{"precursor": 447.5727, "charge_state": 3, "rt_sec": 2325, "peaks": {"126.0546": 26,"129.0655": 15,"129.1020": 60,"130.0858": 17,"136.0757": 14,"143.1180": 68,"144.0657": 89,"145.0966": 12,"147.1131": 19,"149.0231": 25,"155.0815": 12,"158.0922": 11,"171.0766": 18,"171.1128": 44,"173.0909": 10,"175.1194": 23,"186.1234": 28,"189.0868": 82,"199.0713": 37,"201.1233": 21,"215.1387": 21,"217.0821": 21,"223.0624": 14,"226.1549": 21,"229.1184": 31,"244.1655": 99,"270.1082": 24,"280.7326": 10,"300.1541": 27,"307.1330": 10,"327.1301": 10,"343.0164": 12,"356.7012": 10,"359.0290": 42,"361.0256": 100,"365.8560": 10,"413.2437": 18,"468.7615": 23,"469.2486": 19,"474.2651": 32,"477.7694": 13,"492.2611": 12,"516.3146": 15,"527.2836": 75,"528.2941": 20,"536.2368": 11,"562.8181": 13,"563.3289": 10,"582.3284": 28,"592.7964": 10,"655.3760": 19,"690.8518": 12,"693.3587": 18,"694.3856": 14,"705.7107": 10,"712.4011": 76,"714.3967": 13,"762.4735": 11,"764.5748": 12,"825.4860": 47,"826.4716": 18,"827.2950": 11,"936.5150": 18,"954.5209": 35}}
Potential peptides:
  DTAVELGKGPEPK [99%]
Elemental formula: C58H97N15O21 | Monoisotopic mass: 1339.6983 Da | Mass error: -1.5 ppm | Explained intensity: 46% | Cleavages seen: 8 of 12 | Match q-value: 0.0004
Annotated peaks: y1-H2O 129.1020, y1-NH3 130.0858, y1 147.1131, a2 189.0868, b2-H2O 199.0713, b2 217.0821, y2-H2O 226.1549, y2 244.1655, b3-H2O 270.1082, internal-AVE 300.1541, y7^2 356.7012, y8^2 413.2437, y9-H2O^2 468.7615, y9-NH3^2 469.2486, y9^2 477.7694, y5 527.2836, y11^2 562.8181, y6 655.3760, y7-H2O 694.3856, y7 712.4011, y8 825.4860, y9-H2O 936.5150, y9 954.5209

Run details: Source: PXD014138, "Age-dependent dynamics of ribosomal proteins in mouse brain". Sample source (organism): Mus musculus. Recorded for this sample: strain: CD-1 IGS. The proteins were cleaved with trypsin. The mass spectrometer was Orbitrap Fusion.